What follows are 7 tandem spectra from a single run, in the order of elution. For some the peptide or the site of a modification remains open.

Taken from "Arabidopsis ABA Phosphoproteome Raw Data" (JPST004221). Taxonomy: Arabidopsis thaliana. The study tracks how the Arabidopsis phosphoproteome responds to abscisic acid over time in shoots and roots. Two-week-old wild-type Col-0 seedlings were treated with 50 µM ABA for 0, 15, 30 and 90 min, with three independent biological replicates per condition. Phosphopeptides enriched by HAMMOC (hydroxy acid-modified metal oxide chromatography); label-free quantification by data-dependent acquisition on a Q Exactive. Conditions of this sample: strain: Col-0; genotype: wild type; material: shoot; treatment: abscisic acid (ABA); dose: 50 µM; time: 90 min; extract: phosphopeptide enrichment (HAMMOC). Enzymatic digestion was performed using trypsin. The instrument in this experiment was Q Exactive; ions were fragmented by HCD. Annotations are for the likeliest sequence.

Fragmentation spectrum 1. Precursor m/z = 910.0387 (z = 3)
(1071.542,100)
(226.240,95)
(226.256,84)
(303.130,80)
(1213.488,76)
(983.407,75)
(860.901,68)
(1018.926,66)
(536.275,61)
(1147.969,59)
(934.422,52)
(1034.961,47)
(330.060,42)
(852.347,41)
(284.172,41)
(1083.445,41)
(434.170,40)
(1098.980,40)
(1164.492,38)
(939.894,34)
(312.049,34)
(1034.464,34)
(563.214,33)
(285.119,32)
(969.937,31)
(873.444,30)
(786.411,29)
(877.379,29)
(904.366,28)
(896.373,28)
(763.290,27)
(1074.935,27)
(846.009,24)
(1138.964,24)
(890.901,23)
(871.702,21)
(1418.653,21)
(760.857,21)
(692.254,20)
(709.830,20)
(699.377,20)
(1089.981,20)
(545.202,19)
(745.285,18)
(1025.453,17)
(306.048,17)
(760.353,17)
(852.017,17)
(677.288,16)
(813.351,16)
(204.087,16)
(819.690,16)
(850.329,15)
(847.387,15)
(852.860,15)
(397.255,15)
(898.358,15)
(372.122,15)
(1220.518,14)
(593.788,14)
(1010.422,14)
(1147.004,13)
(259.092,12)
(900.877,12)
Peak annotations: 284.172: y2, 397.255: y3, 699.377: y6, 786.411: y7, 873.444: y8, 1071.542: y10, 536.275: y10++, 593.788: y11++, 677.288: y12++, 852.860: y15++, 896.373: y16++, 939.894: y17++, 983.407: y18++, 1018.926: y19++, 1083.445: y20++, 1147.969: y21++, 1213.488: y22++, 852.017: y23+++, 303.130: b3, 434.170: b4, 563.214: b5, 692.254: b6, 763.290: b7, 850.329: b8, 1418.653: y13-H3PO4, 709.830: y13-H3PO4++, 760.353: y14-H3PO4++, 847.387: y16-H3PO4++, 890.901: y17-H3PO4++, 934.422: y18-H3PO4++, 969.937: y19-H3PO4++, 1034.464: y20-H3PO4++, 1074.935: y20-NH3++, 1098.980: y21-H3PO4++, 1138.964: y21-H2O++, 1164.492: y22-H3PO4++, 285.119: b3-H2O, 545.202: b5-H2O, 745.285: b7-H2O, 877.379: prec-H3PO4+++, 904.366: prec-NH3+++, 259.092: internal EE, 760.857: y14-H3PO4++ M+1, 852.347: y23+++ M+1, 1034.961: y20-H3PO4++ M+1
Sequence: SSQMEEASSSSTYS[Phospho]DPTSSSSQIHK
ID confidence: almost certain, 98%
Other possibilities: none in contention
Mods: phosphorylation on S14
Precursor mass error: +3.2 ppm
Bonds covered: 17 of 24
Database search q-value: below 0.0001

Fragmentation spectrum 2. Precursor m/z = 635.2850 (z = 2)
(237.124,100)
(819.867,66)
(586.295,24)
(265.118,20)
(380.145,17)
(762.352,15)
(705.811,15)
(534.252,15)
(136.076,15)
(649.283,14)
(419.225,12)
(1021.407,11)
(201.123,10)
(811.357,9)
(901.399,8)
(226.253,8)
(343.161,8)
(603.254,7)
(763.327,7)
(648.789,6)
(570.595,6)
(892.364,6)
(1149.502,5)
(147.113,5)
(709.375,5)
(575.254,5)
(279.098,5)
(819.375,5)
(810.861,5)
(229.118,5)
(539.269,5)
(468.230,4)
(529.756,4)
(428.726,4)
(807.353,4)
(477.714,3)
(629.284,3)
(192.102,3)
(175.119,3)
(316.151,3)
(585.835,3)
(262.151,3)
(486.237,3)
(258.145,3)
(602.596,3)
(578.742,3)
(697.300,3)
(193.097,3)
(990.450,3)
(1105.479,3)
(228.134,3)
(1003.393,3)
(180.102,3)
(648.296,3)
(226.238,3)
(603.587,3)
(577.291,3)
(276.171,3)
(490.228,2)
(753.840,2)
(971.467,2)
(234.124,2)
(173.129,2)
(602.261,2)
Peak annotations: 175.119: y1, 262.151: y2, 807.353: y7, 477.714: y8++, 578.742: y10++, 201.123: b2, 316.151: b3, 468.230: y4-H3PO4, 539.269: y5-H3PO4, 709.375: y7-H3PO4, 428.726: y8-H3PO4++, 971.467: y9-H3PO4, 486.237: y9-H3PO4++, 529.756: y10-H3PO4++, 173.129: a2, 586.295: prec-H3PO4++
Sequence: LSDFGLAHS[Phospho]SR
ID confidence: highly likely, 95%
Other possibilities: LSDFGLAHSS[Phospho]R (less likely, 5%)
These differ only in where the modification sits.
Mods: phosphorylation on S9
Precursor mass error: +0.3 ppm
Bonds covered: 6 of 10
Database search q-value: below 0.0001

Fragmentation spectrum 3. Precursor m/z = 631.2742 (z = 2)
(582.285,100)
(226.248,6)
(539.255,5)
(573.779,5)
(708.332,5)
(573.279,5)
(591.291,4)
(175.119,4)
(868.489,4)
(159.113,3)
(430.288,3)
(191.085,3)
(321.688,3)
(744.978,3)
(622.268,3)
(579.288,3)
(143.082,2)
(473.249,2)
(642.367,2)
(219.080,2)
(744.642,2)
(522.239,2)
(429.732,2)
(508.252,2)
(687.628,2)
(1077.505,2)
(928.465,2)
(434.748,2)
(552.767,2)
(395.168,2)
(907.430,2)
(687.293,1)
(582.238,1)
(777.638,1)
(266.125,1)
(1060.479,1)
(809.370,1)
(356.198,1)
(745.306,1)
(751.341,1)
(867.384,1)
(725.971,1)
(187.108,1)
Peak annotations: 175.119: y1, 430.288: y3, 642.367: y5, 321.688: y5++, 809.370: y6, 522.239: y8++, 219.080: b2, 356.198: y6-H3PO4++, 429.732: y7-H3PO4++, 473.249: y8-H3PO4++, 191.085: a2, 582.285: prec-H3PO4++, 622.268: prec-H2O++
Sequence: SMSFS[Phospho]PDRVR
ID confidence: almost certain, 99%
Other possibilities: none in contention
Mods: phosphorylation on S5
Precursor mass error: +1.3 ppm
Bonds covered: 5 of 9
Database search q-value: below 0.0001

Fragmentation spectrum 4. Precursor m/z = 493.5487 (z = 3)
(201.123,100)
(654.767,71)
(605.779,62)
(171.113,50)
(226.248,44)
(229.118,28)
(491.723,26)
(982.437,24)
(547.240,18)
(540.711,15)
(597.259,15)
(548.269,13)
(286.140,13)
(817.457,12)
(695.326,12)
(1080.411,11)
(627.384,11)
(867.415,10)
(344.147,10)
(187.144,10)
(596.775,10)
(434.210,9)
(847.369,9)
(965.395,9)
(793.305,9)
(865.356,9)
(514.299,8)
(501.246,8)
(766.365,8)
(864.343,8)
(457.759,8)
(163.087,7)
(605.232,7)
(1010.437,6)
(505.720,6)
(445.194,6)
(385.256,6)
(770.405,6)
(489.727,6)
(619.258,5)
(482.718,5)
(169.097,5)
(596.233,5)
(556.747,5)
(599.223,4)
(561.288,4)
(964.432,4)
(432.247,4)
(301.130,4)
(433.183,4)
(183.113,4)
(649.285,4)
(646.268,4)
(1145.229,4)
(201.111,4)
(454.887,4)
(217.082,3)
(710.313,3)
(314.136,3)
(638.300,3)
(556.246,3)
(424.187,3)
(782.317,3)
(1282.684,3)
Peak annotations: 599.223: y4, 793.305: y6, 864.343: y7, 965.395: y8, 1080.411: y9, 540.711: y9++, 597.259: y10++, 654.767: y11++, 171.113: b2, 286.140: b3, 201.123: y2-H3PO4, 501.246: y4-H3PO4, 638.300: y5-H3PO4, 695.326: y6-H3PO4, 766.365: y7-H3PO4, 867.415: y8-H3PO4, 434.210: y8-H3PO4++, 982.437: y9-H3PO4, 491.723: y9-H3PO4++, 548.269: y10-H3PO4++, 605.779: y11-H3PO4++, 217.082: internal DT, 229.118: internal LD, 301.130: internal HY, 344.147: internal DID, 445.194: internal DIDT
Sequence: GLDIDTAGHHYT[Phospho]V
ID confidence: almost certain, 99%
Other possibilities: none in contention
Mods: phosphorylation on T12
Precursor mass error: +0.3 ppm
Bonds covered: 7 of 12

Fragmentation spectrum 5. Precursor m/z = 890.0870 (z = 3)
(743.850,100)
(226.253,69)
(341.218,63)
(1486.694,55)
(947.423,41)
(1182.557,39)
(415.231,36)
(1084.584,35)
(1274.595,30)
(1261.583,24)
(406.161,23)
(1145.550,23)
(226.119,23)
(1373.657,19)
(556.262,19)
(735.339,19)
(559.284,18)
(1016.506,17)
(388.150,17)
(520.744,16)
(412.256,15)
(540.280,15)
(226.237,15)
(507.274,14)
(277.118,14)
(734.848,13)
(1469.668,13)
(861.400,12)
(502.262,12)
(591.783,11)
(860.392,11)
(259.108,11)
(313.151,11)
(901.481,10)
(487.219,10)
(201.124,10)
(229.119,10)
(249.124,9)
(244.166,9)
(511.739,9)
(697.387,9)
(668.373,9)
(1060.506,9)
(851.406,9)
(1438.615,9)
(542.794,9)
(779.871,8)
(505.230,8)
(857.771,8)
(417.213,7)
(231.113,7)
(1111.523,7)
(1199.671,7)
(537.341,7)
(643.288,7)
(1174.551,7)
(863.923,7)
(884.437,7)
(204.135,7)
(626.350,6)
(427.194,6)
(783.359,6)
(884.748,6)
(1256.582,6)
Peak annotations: 204.135: y2, 415.231: y4, 502.262: y5, 559.284: y6, 860.392: y8, 947.423: y9, 1060.506: y10, 1174.551: y11, 1261.583: y12, 1486.694: y14, 743.850: y14++, 201.124: b2, 643.288: b5, 520.744: b9++, 1111.523: b10, 556.262: b10++, 1182.557: b11, 591.783: b11++, 1469.668: y14-NH3, 734.848: y14-H2O++, 735.339: y14-NH3++, 417.213: b4-H3PO4, 511.739: b9-H2O++, 507.274: b10-H3PO4++, 1084.584: b11-H3PO4, 542.794: b11-H3PO4++, 226.119: internal PQ, 313.151: internal PQS, 427.194: internal PQSN, 540.280: internal PQSNL, 861.400: y8 M+1
Sequence: SLS[Phospho]FKPATQAAPQSNLSDWGSPNGK
ID confidence: more likely than not, 65%
Other possibilities: S[Phospho]LSFKPATQAAPQSNLSDWGSPNGK (less likely, 30%)
These differ only in where the modification sits.

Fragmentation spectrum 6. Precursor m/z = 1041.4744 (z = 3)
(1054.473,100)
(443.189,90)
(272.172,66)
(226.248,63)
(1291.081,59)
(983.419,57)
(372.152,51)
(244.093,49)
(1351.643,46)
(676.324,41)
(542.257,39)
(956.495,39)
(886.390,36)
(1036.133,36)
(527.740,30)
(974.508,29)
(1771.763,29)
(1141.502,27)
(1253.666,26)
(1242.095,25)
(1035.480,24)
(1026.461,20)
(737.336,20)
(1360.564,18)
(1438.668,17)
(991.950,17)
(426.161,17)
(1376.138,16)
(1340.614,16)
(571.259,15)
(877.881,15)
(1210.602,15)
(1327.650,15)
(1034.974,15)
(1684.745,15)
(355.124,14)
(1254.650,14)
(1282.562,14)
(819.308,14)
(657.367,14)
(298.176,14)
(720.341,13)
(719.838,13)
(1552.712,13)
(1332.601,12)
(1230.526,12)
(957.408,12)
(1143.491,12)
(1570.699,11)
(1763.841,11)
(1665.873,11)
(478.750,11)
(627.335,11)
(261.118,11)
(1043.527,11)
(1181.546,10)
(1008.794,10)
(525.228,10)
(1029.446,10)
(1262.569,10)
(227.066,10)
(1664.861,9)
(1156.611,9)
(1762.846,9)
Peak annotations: 272.172: y2, 737.336: y6, 1054.473: y9, 527.740: y9++, 1141.502: y10, 571.259: y10++, 1351.643: y12, 676.324: y12++, 1438.668: y13, 719.838: y13++, 1552.712: y14, 1762.846: y16, 1262.569: y22++, 1291.081: y23++, 1340.614: y24++, 1376.138: y25++, 244.093: b2, 372.152: b3, 443.189: b4, 542.257: b5, 1360.564: b12, 1570.699: b14, 1684.745: b15, 1771.763: b16, 886.390: b16++, 1034.974: b19++, 956.495: y9-H3PO4, 478.750: y9-H3PO4++, 1043.527: y10-H3PO4, 1156.611: y11-H3PO4, 1253.666: y12-H3PO4, 627.335: y12-H3PO4++, 1242.095: y23-H3PO4++, 1282.562: y23-NH3++, 227.066: b2-NH3, 355.124: b3-NH3, 426.161: b4-NH3, 525.228: b5-NH3, 877.881: b16-NH3++, 1026.461: b19-NH3++, 1035.480: prec-H2O+++, 298.176: internal SPL, 720.341: y13++ M+1, 1763.841: y16 M+1
Sequence: DQQAVGYM[Oxidation]ANHEPLNSPLSPGYGLQS[Phospho]PR
ID confidence: almost certain, 99%
Other possibilities: none in contention
Mods: oxidation on M8 and phosphorylation on S26
Precursor mass error: +1.6 ppm
Bonds covered: 13 of 27

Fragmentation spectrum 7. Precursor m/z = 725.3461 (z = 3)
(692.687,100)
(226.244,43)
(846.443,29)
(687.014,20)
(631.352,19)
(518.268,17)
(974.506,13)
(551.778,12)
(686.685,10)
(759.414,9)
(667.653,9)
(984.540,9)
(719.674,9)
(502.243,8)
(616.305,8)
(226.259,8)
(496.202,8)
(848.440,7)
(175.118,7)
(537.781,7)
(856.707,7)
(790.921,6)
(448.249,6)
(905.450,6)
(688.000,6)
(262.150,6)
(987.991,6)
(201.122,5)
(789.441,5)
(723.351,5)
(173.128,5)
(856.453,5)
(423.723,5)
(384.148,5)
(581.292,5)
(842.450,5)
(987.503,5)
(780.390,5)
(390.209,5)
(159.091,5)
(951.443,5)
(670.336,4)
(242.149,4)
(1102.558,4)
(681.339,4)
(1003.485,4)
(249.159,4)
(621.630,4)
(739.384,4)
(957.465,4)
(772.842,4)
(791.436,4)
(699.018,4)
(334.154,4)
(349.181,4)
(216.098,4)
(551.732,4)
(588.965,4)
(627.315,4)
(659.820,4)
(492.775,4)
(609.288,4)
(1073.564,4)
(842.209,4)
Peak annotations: 175.118: y1, 262.150: y2, 390.209: y3, 518.268: y4, 631.352: y5, 759.414: y6, 846.443: y7, 423.723: y7++, 974.506: y8, 1073.564: y9, 670.336: y11++, 790.921: y13++, 848.440: y14++, 621.630: y15+++, 957.465: y8-NH3, 496.202: b5-H3PO4, 609.288: b6-H3PO4, 1003.485: b9-H3PO4, 502.243: b9-H3PO4++, 1102.558: b10-H3PO4, 551.778: b10-H3PO4++, 723.351: b13-H3PO4++, 692.687: prec-H3PO4+++, 719.674: prec-NH3+++, 173.128: internal TV-CO, 201.122: internal TV, 216.098: internal QS, 242.149: internal QL
Sequence: [Gln->pyro-Glu]-QTVS[Phospho]DIKHEVQSQLQQSR
ID confidence: more likely than not, 65%
Other possibilities: [Gln->pyro-Glu]-QT[Phospho]VSDIKHEVQSQLQQSR (less likely, 35%)
These differ only in where the modification sits.